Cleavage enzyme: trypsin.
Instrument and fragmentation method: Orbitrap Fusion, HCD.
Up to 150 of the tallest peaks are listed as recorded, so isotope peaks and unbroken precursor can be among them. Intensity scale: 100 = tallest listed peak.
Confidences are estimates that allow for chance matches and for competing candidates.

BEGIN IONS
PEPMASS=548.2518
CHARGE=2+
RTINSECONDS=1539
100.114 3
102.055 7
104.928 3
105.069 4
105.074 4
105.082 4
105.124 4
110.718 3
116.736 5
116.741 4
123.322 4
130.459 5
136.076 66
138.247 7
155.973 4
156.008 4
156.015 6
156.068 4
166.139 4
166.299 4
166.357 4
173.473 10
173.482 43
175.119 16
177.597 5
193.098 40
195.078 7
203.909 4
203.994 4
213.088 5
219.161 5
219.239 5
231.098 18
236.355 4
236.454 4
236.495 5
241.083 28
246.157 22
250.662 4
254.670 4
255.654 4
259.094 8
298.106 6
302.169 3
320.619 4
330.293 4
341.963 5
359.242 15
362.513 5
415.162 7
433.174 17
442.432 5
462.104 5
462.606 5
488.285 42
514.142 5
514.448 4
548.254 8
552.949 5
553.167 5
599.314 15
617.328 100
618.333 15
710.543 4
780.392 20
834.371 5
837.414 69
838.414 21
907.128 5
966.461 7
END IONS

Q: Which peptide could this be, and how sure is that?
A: EEGYEEIAR
Certainty: firm, 99%

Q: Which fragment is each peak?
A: 102.055 is a(1) | 136.076 is imm. Y | 175.119 is y(1) | 231.098 is a(2) | 241.083 is b(2)-H2O | 246.157 is y(2) | 259.094 is b(2) | 298.106 is b(3)-H2O | 359.242 is y(3) | 488.285 is y(4) | 548.254 is parent++ | 599.314 is y(5)-H2O | 617.328 is y(5) | 618.333 is y(5) M+1 | 780.392 is y(6) | 837.414 is y(7) | 838.414 is y(7) M+1 | 966.461 is y(8)

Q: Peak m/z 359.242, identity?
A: That peak, m/z 359.242, is y(3): the last 3 residues (IAR), charge 1+.

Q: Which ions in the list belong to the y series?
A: y1, y2, y3, y4, y5, y6, y7 and y8.

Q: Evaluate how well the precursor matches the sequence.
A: Calculated m/z: 548.2513; error: +0.9 ppm.